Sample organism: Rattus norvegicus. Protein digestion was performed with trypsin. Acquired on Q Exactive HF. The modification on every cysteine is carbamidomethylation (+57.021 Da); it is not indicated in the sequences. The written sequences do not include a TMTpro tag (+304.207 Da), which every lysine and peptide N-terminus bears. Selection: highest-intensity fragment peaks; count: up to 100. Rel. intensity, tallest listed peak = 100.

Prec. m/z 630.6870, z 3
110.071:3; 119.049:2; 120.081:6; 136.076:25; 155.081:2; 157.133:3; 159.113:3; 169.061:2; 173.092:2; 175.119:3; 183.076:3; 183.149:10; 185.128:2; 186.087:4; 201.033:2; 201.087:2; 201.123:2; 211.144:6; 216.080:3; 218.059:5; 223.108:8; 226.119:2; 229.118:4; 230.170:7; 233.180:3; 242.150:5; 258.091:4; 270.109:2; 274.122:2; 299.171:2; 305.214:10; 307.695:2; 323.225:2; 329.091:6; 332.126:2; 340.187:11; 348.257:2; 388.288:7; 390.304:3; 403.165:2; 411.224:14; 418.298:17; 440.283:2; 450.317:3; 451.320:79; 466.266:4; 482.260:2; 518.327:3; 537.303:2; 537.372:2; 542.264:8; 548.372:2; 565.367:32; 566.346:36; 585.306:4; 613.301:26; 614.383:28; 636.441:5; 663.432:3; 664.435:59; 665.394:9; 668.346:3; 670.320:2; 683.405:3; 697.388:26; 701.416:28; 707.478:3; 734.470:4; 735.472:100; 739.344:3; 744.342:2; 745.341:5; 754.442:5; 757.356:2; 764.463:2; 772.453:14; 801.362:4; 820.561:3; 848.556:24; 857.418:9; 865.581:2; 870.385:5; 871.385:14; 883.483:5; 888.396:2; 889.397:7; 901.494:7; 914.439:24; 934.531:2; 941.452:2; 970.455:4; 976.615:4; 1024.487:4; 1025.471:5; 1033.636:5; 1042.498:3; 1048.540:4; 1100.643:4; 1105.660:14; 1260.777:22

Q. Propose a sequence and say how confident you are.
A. LFVALQGCMDK
Estimated confidence: 0.99

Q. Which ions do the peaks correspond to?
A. 120.081 -> immonium F, 157.133 -> internal AL-CO, 185.128 -> internal AL, 186.087 -> internal QG, 218.059 -> internal GC, 242.150 -> internal LQ, 299.171 -> internal LQG, 305.214 -> tag ion, 390.304 -> a1, 418.298 -> b1, 451.320 -> y1, 537.372 -> a2, 565.367 -> b2, 566.346 -> y2, 636.441 -> a3, 664.435 -> b3, 697.388 -> y3, 707.478 -> a4, 735.472 -> b4, 820.561 -> a5, 848.556 -> b5, 857.418 -> y4, 914.439 -> y5, 976.615 -> b6, 1024.487 -> y6-H2O, 1025.471 -> y6-NH3, 1033.636 -> b7, 1042.498 -> y6

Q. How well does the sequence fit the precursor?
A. Calculated m/z: 630.6873; error: -0.4 ppm.

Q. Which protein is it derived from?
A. Very long-chain specific acyl-CoA dehydrogenase, mitochondrial (Acadvl, P45953), residues 470 to 480.

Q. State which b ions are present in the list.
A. b1, b2, b3, b4, b5, b6 and b7.

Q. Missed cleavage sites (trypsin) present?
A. No.